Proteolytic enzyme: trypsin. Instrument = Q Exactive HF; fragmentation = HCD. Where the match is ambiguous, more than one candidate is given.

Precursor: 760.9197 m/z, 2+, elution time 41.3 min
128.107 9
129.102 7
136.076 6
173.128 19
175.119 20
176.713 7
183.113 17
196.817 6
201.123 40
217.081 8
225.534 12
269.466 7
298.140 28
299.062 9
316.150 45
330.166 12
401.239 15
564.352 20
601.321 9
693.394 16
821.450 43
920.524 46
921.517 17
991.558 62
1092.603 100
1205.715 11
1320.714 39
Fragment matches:
y1 +R	175.119
y4 +YLL	564.352
y5 +E	693.394
y6 +Q	821.450
y7 +V	920.524
y8 +A	991.558
y9 +T	1092.603
y11 +DI	1320.714
b2 +VT	201.123
b3 +D	316.150
b6 +ITA	601.321
b2-H2O	183.113
b3-H2O	298.140
a2	173.128
int. TD	217.081
int. TDI	330.166
Y immonium	136.076
Peptide call: VTDITAVQEYLLR
Match confidence: very strong
Not ruled out: none in contention
Calculated monoisotopic mass: 1519.8246 Da; Intensity explained: 84%; Precursor neutral mass: 1519.825 Da